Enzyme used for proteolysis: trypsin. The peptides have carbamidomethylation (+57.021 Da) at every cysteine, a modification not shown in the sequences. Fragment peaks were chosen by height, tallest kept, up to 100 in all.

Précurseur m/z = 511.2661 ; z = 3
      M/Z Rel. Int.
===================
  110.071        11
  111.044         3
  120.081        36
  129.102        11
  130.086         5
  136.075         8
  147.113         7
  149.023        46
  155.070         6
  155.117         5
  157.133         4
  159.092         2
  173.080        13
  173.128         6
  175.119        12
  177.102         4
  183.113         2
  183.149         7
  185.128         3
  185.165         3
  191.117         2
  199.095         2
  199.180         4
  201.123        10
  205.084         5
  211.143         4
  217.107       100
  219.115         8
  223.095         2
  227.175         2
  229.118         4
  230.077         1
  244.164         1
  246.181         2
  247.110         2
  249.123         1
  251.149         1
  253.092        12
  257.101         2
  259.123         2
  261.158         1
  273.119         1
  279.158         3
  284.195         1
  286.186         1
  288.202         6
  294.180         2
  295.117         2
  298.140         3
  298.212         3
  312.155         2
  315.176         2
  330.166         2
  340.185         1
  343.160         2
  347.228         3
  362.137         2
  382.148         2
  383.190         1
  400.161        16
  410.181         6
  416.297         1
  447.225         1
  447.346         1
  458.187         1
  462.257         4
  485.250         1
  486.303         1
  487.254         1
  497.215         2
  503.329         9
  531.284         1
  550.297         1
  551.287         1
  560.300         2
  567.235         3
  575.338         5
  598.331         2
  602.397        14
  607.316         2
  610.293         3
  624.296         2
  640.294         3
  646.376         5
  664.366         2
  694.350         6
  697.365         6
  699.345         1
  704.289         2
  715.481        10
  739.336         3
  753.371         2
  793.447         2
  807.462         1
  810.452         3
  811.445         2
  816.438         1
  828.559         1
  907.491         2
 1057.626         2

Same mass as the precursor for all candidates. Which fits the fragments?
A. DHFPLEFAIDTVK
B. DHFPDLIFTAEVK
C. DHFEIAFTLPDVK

Choice A, DHFPLEFAIDTVK. b and y ions matched: 12 for A, 6 for B and 4 for C.

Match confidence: 99%
Fragment annotation:
110.071 imm. H
120.081 imm. F
129.102 y1-H2O
130.086 y1-NH3
147.113 y1
246.181 y2
253.092 b2
312.155 internal-IDT-H2O
315.176 y6-NH3++
330.166 internal-IDT
340.185 internal-PLE
347.228 y3
382.148 b3-H2O
400.161 b3
447.225 internal-FAID
462.257 y4
487.254 internal-FPLE
497.215 b4
575.338 y5
610.293 b5
646.376 y6
739.336 b6
793.447 y7
Likely co-fragmented peptide: M(ox)VDINDLLVSLKR (3+, m/z 511.29): y1 175.119, b2 247.110, b3 362.137, y3 416.297, y4 503.329, y5 602.397, b6 704.289, y6 715.481